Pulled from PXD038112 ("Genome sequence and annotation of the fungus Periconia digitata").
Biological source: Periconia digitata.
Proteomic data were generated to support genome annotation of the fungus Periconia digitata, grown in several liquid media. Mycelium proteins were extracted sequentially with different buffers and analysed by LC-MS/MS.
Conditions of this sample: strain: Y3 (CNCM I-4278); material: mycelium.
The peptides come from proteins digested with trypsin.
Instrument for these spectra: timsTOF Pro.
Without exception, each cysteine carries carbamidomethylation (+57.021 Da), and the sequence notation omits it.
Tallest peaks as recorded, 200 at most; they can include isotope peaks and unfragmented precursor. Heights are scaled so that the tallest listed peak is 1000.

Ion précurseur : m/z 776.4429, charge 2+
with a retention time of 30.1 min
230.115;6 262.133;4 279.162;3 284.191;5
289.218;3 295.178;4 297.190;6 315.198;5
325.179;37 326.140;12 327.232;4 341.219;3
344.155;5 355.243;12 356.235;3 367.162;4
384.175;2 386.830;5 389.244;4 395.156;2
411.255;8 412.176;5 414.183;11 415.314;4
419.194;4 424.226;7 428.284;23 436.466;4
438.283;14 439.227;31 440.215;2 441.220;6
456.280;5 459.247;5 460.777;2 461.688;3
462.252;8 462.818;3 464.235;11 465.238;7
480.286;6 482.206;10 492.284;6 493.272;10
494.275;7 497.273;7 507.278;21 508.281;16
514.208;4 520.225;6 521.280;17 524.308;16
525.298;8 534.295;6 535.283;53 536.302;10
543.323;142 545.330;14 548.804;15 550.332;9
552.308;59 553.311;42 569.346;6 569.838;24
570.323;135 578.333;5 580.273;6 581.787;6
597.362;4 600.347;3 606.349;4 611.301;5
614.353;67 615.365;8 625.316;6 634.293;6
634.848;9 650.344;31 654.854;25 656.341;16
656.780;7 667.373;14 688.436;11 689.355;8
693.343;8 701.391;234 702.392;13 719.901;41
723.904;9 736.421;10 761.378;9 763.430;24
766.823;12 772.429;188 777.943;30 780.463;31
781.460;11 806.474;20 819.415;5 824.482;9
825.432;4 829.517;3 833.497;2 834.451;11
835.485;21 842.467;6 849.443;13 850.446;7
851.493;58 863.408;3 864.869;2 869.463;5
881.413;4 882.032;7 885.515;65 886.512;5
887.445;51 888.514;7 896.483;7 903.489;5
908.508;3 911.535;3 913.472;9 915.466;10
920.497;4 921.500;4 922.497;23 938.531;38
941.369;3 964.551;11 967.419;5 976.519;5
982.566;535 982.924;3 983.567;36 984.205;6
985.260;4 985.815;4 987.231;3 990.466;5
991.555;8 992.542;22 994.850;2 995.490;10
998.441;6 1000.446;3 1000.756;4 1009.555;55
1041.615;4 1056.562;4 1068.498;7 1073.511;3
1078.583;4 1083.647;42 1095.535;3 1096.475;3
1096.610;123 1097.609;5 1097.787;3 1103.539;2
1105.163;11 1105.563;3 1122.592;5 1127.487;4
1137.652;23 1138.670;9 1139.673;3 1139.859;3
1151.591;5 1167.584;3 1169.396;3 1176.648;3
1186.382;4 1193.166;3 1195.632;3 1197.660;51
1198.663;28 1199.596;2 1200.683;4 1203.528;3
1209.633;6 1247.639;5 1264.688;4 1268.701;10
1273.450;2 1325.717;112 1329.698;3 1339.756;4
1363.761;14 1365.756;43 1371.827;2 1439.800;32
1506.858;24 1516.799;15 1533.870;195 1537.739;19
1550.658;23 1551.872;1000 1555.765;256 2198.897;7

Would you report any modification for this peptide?
No, none.

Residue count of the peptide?
Its length is 16 residues.

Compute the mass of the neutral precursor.
1550.871 Da, i.e. (m/z − 1.00728) × 2.

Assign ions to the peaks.
230.12 (int GAT); 284.19 (b3); 344.16 (int GATN); 389.24 (y3); 428.28 (a5); 456.28 (b5); 543.32 (y5); 548.80 (y11++); 552.31 (b6-H2O); 553.31 (b6-H2O 13C); 570.32 (b6); 614.35 (y6); 634.85 (y13++); 650.34 (b7-NH3); 654.85 (y14-NH3++); 667.37 (b7); 701.39 (y7); 702.39 (y7 13C); 719.90 (y15++); 763.43 (b8-NH3); 772.43 (y8); 780.46 (b8); 781.46 (b8 13C); 833.50 (b9-H2O); 851.49 (b9); 885.52 (y9); 886.51 (y9 13C); 938.53 (b10); 964.55 (y10-H2O); 982.57 (y10); 983.57 (y10 13C); 991.56 (b11-H2O); 992.54 (b11-NH3); 1009.56 (b11); 1078.58 (y11-H2O); 1096.61 (y11); 1097.61 (y11 13C); 1197.66 (y12); 1198.66 (y12 13C); 1247.64 (b14-NH3); 1264.69 (b14); 1268.70 (y13); 1325.72 (y14); 1551.87 (parent)

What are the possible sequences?
ILGATNPLASAPGTIR (confidence 0.99)

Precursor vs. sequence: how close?
With a calculated m/z of 776.4463, the error comes to -4.4 ppm.

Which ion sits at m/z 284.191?
mz=284.191; ion=b3; description=the first 3 residues (ILG), charge 1+

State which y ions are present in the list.
y3, y5, y6, y7, y8, y9, y10, y11, y12, y13, y14 and y15.